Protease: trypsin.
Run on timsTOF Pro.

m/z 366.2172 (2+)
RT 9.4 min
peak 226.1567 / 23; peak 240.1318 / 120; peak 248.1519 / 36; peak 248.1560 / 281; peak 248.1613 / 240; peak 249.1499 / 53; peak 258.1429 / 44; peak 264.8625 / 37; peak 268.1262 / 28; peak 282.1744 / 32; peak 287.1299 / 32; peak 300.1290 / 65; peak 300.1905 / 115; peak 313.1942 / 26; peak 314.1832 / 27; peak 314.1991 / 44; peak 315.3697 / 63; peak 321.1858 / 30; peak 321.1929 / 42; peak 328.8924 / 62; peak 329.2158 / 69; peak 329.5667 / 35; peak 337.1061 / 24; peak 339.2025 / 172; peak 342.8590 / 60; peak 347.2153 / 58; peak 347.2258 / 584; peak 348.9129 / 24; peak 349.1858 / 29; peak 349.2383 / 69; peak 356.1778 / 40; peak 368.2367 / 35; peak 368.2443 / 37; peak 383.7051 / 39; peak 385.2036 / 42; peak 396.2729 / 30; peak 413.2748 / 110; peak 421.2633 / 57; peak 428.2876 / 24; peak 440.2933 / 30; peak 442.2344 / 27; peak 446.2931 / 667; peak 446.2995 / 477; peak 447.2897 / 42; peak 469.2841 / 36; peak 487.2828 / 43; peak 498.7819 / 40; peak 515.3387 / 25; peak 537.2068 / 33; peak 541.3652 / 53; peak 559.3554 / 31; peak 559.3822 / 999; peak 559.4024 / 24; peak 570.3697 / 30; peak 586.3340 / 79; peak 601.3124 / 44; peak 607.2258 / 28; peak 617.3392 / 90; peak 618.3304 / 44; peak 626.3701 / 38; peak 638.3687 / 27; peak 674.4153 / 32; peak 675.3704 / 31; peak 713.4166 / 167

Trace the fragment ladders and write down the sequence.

Precursor m/z 366.2172, charge 2+, neutral mass 730.420 Da.

y ions in order from the C-terminus, measured from water plus a proton (19.018):
y2 248.1613: +229.1435 = maybe K + T; order not shown
y3 347.2258: +99.0645 = V
y4 446.2995: +99.0737 = V
y5 559.3822: +113.0827 = L/I
y6 674.4153: +115.0331 = D
MH+ minus the last y ion: 57.01 = G

Reading, N- to C-terminus: GDLVV(229.1435 Da) (unresolved stretches are given as masses). L = Leu or Ile.

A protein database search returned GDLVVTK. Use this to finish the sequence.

- TK: calculated 229.143, observed 229.1435
Peptide mass: 730.423 Da (calculated).

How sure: 98%
Fragment ions:
| m/z | ion |
|---|---|
| 559.3822 | y(5) |
| 347.2258 | y(3) |
| 446.2995 | y(4) |
| 248.1613 | y(2) |
| 300.1905 | internal-VVT |
| 413.2748 | internal-LVVT |
| 329.2158 | y(3)-18 |
| 541.3652 | y(5)-18 |
| 258.1429 | a(3) |
| 385.2036 | b(4) |
| 674.4153 | y(6) |
| 268.1262 | b(3)-18 |
| 428.2876 | y(4)-18 |